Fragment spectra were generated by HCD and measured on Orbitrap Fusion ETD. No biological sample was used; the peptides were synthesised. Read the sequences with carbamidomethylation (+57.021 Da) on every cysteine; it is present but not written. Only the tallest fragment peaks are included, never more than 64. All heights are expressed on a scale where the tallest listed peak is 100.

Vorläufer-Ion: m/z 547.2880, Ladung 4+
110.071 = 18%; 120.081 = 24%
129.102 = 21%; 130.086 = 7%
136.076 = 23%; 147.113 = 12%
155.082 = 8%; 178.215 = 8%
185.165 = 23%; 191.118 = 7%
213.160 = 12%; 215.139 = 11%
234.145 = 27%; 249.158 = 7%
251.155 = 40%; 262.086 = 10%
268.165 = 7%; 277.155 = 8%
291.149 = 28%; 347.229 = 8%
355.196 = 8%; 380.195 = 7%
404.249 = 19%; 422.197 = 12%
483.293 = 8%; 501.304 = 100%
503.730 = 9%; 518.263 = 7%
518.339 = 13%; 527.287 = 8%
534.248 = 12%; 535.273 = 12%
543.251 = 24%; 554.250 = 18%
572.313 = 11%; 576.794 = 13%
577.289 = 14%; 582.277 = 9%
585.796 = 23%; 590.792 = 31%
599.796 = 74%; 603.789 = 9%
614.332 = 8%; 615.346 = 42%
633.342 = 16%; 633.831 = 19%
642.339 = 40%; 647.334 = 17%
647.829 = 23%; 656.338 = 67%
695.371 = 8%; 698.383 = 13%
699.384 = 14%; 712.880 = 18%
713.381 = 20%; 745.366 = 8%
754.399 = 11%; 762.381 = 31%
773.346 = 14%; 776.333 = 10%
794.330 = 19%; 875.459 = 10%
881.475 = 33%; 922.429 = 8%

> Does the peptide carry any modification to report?
Yes. To report: oxidation on M13.

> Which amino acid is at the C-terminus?
Lysine, written K.

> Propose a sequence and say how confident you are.
ELHDNGQKYLIIM[Oxidation]NPGISK (prob. 99%)

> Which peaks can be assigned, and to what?
Imm-H at 110.07 | y(1)-H2O at 129.10 | y(1)-NH3 at 130.09 | Imm-Y at 136.08 | y(1) at 147.11 | internal PG at 155.08 | a(2) at 215.14 | y(2) at 234.15 | internal YL-CO at 249.16 | y(5) 2+ at 251.16 | internal M[Oxidation]N at 262.09 | internal PGI at 268.17 | internal YL at 277.16 | y(3) at 347.23 | internal PGIS at 355.20 | b(3) at 380.20 | y(4) at 404.25 | y(5)-H2O at 483.29 | y(5) at 501.30 | internal KYLI at 518.34 | b(9)-H2O 2+ at 534.25 | b(9) 2+ at 543.25 | b(10)-H2O 2+ at 590.79 | b(10) 2+ at 599.80 | y(6) at 615.35 | b(11)-H2O 2+ at 647.33 | b(11)-NH3 2+ at 647.83 | b(11) 2+ at 656.34 | y(7)-CH4SO at 698.38 | b(12) 2+ at 712.88 | b(12) 2+ isotope at 713.38 | y(7) at 762.38 | b(7)-H2O at 776.33 | y(8) at 875.46 | b(8) at 922.43

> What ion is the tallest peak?
m/z 501.304 is labelled y(5), which refers to the last 5 residues (PGISK), charge 1+.

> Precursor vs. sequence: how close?
The calculated m/z comes out at 547.2873, for an error of +1.3 ppm.

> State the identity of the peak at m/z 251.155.
m/z 251.155, ion y(5) 2+, the last 5 residues (PGISK), charge 2+.

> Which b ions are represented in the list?
b3, b8, b9, b10, b11 and b12.